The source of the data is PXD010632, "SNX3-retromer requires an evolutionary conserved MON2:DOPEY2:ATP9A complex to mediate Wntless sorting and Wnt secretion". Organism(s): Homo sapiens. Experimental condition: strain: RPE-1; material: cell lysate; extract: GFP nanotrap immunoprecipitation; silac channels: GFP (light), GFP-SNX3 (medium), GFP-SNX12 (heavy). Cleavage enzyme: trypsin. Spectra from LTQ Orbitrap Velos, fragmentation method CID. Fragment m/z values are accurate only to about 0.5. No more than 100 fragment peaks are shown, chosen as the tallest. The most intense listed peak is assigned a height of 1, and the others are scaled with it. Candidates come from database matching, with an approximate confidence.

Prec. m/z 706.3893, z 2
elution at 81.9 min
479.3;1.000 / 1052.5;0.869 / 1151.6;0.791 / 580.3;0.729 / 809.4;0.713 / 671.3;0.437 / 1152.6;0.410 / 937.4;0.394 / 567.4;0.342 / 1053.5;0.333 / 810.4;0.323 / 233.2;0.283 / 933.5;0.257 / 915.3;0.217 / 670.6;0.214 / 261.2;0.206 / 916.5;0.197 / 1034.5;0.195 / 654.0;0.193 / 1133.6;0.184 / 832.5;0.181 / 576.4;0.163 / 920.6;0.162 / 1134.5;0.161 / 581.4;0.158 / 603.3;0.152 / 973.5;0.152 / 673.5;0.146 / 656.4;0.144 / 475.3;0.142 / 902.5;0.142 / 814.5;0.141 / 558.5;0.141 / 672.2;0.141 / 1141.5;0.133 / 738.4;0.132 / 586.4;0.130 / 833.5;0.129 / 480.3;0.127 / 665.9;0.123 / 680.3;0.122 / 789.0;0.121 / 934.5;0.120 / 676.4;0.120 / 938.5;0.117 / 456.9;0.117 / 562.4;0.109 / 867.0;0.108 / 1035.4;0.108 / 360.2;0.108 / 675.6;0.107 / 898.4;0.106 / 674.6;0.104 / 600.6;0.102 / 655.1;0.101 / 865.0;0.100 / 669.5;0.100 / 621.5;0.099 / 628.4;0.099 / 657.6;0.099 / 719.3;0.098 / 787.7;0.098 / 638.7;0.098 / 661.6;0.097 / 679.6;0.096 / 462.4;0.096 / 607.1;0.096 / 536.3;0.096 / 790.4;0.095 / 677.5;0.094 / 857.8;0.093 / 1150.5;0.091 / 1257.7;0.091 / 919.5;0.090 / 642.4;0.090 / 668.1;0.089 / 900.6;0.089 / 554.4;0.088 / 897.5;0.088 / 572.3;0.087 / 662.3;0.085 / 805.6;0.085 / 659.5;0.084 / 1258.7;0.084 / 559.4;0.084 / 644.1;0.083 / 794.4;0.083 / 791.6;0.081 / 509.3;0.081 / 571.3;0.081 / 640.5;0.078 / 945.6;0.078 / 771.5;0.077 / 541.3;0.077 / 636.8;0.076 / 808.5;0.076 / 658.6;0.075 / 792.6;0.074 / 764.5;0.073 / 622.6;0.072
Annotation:
m/z 479.3: y(4)
m/z 580.3: y(5) +T
m/z 809.4: y(7) +TQ
m/z 937.4: y(8) +Q
m/z 1052.5: y(9) +D
m/z 1151.6: y(10) +V
m/z 576.4: y(10)++
m/z 261.2: b(2) +FI
m/z 360.2: b(3) +V
m/z 475.3: b(4) +D
m/z 603.3: b(5) +Q
m/z 933.5: b(8) +TQT
m/z 1257.7: b(11) +PNL
m/z 562.4: y(5)-H2O
m/z 919.5: y(8)-H2O
m/z 1034.5: y(9)-H2O
m/z 1133.6: y(10)-H2O
m/z 567.4: y(10)-H2O++
m/z 233.2: a(2)
m/z 480.3: y(4) isotope
m/z 581.4: y(5) isotope
m/z 810.4: y(7) isotope
m/z 934.5: b(8) isotope
m/z 938.5: y(8) isotope
m/z 1035.4: y(9)-H2O isotope
m/z 1053.5: y(9) isotope
m/z 1152.6: y(10) isotope
m/z 1258.7: b(11) isotope
Putative IDs:
#1 FIVDQTQTPNLK(+8.01) [0.99]
Mods: a heavy SILAC label on K12; Theoretical neutral mass: 1410.7598 Da; Precursor mass error: +3.0 ppm; Bond coverage: 7 of 11; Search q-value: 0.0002; From protein: CLIP-associating protein 1 (CLASP1, Q7Z460); Taxon: Homo sapiens; Observed mass: 1410.764 Da; Residues the ladder does not order: F1-I2, T6-Q7, P9-L11